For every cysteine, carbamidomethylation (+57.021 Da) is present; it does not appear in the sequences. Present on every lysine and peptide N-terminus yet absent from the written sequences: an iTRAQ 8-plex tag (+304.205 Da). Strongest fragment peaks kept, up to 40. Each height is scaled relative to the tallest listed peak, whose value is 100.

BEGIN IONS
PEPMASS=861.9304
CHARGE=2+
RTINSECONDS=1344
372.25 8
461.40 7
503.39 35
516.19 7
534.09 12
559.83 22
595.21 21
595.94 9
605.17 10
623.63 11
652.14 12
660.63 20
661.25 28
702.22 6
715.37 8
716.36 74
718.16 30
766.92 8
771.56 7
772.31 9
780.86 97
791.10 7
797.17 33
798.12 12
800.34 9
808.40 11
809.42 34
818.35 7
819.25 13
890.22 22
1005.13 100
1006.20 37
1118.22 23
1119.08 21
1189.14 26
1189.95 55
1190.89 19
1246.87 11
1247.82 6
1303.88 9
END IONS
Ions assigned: y6 = 534.09 | y7 = 605.17 | y8 = 718.16 | b1 = 461.40 | b3 = 661.25 | b5 = 819.25 | b6 = 890.22 | b7 = 1005.13 | b7 2+ = 503.39 | b8 = 1118.22 | b8 2+ = 559.83 | b9 2+ = 595.21 | b12 2+ = 716.36 | b13 2+ = 780.86 | b14 2+ = 809.42 | y6-H2O = 516.19 | a5 = 791.10 | b7 iso1 = 1006.20
Ranking:
* RAESAADLAGGQEGS, 99%
Modifications: only the fixed ones | Calculated mass: 1721.8487 Da | Mass error: -1.4 ppm | Intensity explained: 64% | Cleavages seen: 10 of 14 | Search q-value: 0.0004 | Observed mass: 1721.846 Da | Order not fixed by the main ion series: A2-E3, S4-A5, G10-Q12

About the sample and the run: The specimen is from Rattus rattus. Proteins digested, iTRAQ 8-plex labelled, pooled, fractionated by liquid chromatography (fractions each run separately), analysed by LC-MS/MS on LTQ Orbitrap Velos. Sample details: material: INS-1E insulinoma cells; strain: INS-1E. Cleavage enzyme: trypsin. Mass spectrometer: LTQ Orbitrap Velos. Fragmentation method: CID. Fragments were measured at unit resolution, so match them within 0.5 m/z.